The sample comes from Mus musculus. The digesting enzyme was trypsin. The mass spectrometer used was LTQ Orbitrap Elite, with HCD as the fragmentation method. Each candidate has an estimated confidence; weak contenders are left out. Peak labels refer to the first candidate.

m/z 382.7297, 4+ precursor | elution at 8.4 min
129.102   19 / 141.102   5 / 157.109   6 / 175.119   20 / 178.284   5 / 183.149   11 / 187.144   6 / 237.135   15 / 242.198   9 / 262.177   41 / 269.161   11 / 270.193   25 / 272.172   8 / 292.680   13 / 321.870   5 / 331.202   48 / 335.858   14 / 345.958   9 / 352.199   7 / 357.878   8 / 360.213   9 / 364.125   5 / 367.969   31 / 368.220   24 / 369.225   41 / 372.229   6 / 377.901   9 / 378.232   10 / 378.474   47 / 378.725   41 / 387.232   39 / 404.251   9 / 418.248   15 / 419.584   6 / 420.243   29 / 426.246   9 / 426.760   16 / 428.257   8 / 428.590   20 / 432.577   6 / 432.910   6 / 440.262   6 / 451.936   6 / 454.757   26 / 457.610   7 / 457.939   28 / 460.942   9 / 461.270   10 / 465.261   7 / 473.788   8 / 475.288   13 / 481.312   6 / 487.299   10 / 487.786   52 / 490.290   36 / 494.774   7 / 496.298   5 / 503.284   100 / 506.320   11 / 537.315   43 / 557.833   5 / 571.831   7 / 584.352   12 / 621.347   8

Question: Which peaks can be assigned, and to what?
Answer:
ion	m/z
y1	175.119
y2	272.172
y3	369.225
y4	440.262
y5	537.315
y5(2+)	269.161
y8(2+)	426.246
y9(2+)	454.757
y10(2+)	503.284
y10(3+)	335.858
y12(3+)	420.243
y13(3+)	457.939
b2	270.193
b4(2+)	262.177
b8(2+)	418.248
b9(2+)	496.298
b9(3+)	331.202
b11(3+)	387.232
b12(3+)	419.584
b13(3+)	451.936
y1-H2O	157.109
y3-NH3	352.199
y10-NH3(2+)	494.774
y12-NH3(2+)	621.347
b4-NH3	506.320
b9-H2O(2+)	487.299
b9-NH3(2+)	487.786
b11-NH3(2+)	571.831
a2	242.198
precursor-H2O(4+)	378.232
precursor-NH3(4+)	378.474
precursor-NH3(4+) iso1	378.725

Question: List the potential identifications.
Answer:
#1 RIPRPGSARPAPPR	99%

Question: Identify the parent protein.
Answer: TRAF3-interacting protein 1 (Traf3ip1, Q149C2), residues 390 to 403.

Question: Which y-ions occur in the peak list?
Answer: y1, y2, y3, y4, y5, y8, y9, y10, y12 and y13.